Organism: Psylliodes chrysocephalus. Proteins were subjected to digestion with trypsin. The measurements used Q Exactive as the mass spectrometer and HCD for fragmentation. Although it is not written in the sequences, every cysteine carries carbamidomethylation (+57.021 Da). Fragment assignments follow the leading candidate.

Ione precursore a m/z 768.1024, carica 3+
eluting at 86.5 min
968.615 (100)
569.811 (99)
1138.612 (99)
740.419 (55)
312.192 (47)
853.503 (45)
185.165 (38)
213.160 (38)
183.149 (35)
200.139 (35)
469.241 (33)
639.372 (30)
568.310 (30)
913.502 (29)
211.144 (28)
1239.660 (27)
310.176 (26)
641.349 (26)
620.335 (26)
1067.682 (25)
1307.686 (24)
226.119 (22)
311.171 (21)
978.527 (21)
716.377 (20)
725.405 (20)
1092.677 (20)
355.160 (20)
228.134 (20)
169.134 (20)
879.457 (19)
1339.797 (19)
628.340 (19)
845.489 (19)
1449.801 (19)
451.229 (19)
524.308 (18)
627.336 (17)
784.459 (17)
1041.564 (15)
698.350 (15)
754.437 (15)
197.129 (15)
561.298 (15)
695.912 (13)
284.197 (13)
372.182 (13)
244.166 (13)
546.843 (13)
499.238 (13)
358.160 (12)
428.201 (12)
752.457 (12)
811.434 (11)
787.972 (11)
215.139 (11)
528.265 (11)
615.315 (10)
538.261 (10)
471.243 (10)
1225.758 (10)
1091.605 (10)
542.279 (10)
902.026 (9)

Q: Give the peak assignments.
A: 310.18 is y2, 524.31 is y4, 784.46 is y6, 913.50 is y7, 1041.56 is y8, 1138.61 is y9, 569.81 is y9^2, 1239.66 is y10, 620.34 is y10^2, 1449.80 is y12, 725.41 is y12^2, 213.16 is b2, 740.42 is b7, 853.50 is b8, 561.30 is y9-17^2, 185.17 is a2, 284.20 is LGL internal, 312.19 is PIT internal, 355.16 is PQE internal, 358.16 is VEE internal, 471.24 is VEEL internal, 615.32 is PQEFL internal

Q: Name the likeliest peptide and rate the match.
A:
1. IVVEELGLPITPQEFLTIYK (98%)